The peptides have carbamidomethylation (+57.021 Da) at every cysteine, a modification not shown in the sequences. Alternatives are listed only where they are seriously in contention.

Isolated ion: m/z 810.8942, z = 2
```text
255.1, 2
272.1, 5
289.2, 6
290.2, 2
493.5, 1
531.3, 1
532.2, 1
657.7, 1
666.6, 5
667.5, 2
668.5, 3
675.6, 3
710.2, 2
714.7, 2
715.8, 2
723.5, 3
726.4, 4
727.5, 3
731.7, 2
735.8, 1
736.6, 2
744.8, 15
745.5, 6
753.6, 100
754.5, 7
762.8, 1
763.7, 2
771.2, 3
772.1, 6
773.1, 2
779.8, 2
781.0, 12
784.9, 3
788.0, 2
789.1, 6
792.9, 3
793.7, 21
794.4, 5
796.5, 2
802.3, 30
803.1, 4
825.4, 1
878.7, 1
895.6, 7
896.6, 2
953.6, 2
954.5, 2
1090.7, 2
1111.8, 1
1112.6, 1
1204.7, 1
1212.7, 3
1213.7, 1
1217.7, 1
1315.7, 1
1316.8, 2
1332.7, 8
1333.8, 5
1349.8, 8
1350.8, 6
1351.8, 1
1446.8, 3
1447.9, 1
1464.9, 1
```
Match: DRHTSEVQHLENR
Chance of being right: 99%
Error: -1.6 ppm
Share of listed intensity explained: 61%
Organism: Trypanosoma brucei
Neutral mass: 1619.774 Da
Annotation: y2 = 289.2; y5 = 668.5; y11++ = 675.6; b6 = 726.4; y12-H2O++ = 744.8; y12++ = 753.6; y6 = 796.5; prec-H2O++ = 802.3; y7 = 895.6; y7 isotope = 896.6; b8 = 953.6; b9 = 1090.7; y10 = 1212.7; y10 isotope = 1213.7; b11 = 1332.7; b11 isotope = 1333.8; y11 = 1349.8; y11 isotope = 1350.8; b12 = 1446.8; b12 isotope = 1447.9

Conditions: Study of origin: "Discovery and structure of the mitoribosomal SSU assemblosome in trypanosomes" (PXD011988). The sample was sourced from Trypanosoma brucei brucei TREU927. Experimental condition: strain: TREU927; material: affinity-purified mitoribosomal small subunit assembly intermediate. Digestion enzyme: trypsin. Measurements were performed with LTQ Orbitrap Elite as the instrument. Fragment m/z values are accurate only to about 0.5.